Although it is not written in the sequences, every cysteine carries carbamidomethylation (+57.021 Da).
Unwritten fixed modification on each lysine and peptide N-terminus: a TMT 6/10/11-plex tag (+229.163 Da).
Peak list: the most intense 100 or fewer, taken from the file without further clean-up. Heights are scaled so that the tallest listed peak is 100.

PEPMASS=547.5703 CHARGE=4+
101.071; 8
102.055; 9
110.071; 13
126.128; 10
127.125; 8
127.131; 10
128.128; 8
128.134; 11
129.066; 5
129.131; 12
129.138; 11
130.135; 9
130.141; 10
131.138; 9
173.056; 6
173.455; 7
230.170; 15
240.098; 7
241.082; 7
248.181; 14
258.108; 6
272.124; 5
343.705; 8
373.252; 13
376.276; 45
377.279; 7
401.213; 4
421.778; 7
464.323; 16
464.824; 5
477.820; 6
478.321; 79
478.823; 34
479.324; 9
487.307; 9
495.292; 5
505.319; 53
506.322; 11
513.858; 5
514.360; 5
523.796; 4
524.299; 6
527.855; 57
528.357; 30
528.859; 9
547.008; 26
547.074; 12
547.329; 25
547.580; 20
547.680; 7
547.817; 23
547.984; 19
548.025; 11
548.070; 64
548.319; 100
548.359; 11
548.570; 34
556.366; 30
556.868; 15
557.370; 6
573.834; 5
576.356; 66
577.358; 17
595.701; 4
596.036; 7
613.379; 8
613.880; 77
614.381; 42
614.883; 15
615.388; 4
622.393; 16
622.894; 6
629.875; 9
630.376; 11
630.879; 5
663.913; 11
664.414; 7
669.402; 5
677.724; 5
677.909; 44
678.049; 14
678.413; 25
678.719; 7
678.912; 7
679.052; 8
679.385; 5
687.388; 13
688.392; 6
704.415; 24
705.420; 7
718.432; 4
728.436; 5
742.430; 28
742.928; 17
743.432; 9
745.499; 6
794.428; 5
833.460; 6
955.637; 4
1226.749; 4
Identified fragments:
- y1, 376.276
- y2, 505.319
- y3, 576.356
- y4, 704.415
- y5, 833.460
- b3, 745.499
- b3 2+, 373.252
- b4 2+, 421.778
- b5, 955.637
- b5 2+, 478.321
- b6 2+, 527.855
- b7 2+, 556.366
- b8, 1226.749
- b8 2+, 613.880
- b9 2+, 677.909
- b10 2+, 742.430
- y2-H2O, 487.307
- y4-NH3, 687.388
- y4-H2O 2+, 343.705
- b9-NH3 2+, 669.402
- internal GD, 173.056
- internal QE-H2O, 240.098
- internal QE, 258.108
- internal VGD, 272.124
- Imm-Q, 101.071
- Imm-E, 102.055
- tag ion, 230.170
- reporter, 126.128
- reporter, 127.125
- reporter, 127.131
- reporter, 128.128
- reporter, 128.134
- reporter, 129.131
- reporter, 129.138
- reporter, 130.135
- reporter, 130.141
- reporter, 131.138
- y1 M+1, 377.279
- b5 2+ M+1, 478.823
- b5 2+ M+2, 479.324
- y2 M+1, 506.322
- b6 2+ M+1, 528.357
- b6 2+ M+2, 528.859
- b7 2+ M+1, 556.868
- b7 2+ M+2, 557.370
- y3 M+1, 577.358
- b8 2+ M+1, 614.381
- b8 2+ M+2, 614.883
- b8 2+ M+3, 615.388
- b9 2+ M+1, 678.413
- b9 2+ M+2, 678.912
- y4-NH3 M+1, 688.392
- y4 M+1, 705.420
- b10 2+ M+1, 742.928
- b10 2+ M+2, 743.432
Rank 1: KSAPIVGDQEQAEK
Estimated confidence: 99%
Protein: A-kinase anchor protein 3 (AKAP3, O75969) | Neutral mass: 2186.252 Da | Termini: one end was not made by the enzyme | Residues the ladder does not order: K1-A3

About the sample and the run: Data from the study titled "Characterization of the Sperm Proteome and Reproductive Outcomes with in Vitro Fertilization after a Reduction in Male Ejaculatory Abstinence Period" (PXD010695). Origin (species): Homo sapiens. Recorded for this sample: material: sperm from semen; clinical group: normal. Proteolytic enzyme: trypsin. Fragmentation by HCD; spectra measured on Orbitrap Fusion.